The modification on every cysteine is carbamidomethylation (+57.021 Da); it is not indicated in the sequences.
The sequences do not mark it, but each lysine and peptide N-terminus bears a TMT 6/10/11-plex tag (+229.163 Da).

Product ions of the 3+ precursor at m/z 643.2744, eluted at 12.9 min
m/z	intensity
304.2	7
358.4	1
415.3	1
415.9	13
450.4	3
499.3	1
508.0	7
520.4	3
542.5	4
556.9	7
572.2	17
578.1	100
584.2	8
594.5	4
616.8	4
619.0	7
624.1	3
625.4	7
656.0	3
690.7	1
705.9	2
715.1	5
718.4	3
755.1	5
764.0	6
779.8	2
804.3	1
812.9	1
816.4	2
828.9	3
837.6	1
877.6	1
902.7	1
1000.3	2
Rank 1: QKDS[Phospho]DS[Phospho]ESEER
Probability: 0.80
Competing matches: QKDS[Phospho]DSES[Phospho]EER 0.15
The doubt is over which residue is modified.
Precursor neutral mass: 1926.801 Da
Marked peaks (top candidate):
304.2	7	y2
358.4	1	?
415.3	1	?
415.9	13	b3++
450.4	3	b4-H3PO4++
499.3	1	?
508.0	7	b5-H3PO4++
520.4	3	y4
542.5	4	?
556.9	7	b5++
572.2	17	?
578.1	100	?
584.2	8	?
594.5	4	?
616.8	4	?
619.0	7	?
624.1	3	?
625.4	7	?
656.0	3	b7-H3PO4++
690.7	1	?
705.9	2	?
715.1	5	?
718.4	3	y6-H3PO4
755.1	5	?
764.0	6	b9-H3PO4++
779.8	2	?
804.3	1	?
812.9	1	?
816.4	2	y6
828.9	3	b10-H3PO4++
837.6	1	?
877.6	1	?
902.7	1	?
1000.3	2	y8-H3PO4

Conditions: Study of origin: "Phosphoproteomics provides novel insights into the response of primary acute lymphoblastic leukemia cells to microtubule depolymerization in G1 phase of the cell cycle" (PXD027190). Taxonomy: Homo sapiens. Recorded for this sample: strain: ALL-5 primary acute lymphoblastic leukemia cells; material: cells (G1 phase, elutriated); health: acute lymphoblastic leukemia; medium: Iscove's Modified Dulbecco's Medium with supplements; extract: phosphopeptide enriched (TiO2 and Fe-NTA). Digestion of the proteins employed trypsin. These spectra were measured on Orbitrap Fusion Lumos. Fragment masses are of low resolution, good to about 0.5 m/z.